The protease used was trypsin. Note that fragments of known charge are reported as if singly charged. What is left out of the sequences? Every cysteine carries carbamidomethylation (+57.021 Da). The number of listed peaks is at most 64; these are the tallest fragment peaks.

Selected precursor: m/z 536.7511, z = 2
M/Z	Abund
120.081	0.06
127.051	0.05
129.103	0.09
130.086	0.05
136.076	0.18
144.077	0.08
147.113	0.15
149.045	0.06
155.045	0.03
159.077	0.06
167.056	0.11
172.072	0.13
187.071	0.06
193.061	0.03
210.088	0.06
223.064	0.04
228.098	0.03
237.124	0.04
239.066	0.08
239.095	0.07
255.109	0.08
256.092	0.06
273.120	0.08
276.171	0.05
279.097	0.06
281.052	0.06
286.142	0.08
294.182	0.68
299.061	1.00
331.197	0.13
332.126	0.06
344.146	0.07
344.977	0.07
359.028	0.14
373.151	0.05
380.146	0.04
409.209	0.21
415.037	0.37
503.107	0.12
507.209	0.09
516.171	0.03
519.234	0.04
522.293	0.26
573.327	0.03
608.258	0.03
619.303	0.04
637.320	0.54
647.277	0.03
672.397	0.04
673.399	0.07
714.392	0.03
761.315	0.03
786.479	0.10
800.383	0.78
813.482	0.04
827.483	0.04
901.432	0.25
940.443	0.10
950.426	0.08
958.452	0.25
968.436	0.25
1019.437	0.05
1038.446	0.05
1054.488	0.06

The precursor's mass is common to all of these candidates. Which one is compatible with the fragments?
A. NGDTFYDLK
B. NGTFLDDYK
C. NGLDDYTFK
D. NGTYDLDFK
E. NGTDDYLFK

Choose D, NGTYDLDFK. Looking at matched b and y ions, we get 4 for A, 6 for B, 5 for C, 10 for D and 7 for E.

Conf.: 99%
Explained peaks: 120.081 F immonium; 129.103 y1-H2O; 130.086 y1-NH3; 136.076 Y immonium; 144.077 a2; 147.113 y1; 155.045 b2-NH3; 159.077 int(GT); 172.072 b2; 255.109 b3-H2O; 256.092 b3-NH3; 273.120 b3; 276.171 y2-H2O; 279.097 int(YD); 294.182 y2; 344.146 int(DLD); 380.146 int(TYD); 409.209 y3; 507.209 int(YDLD); 522.293 y4; 637.320 y5; 761.315 b7-H2O; 800.383 y6; 901.432 y7; 940.443 y8-H2O; 958.452 y8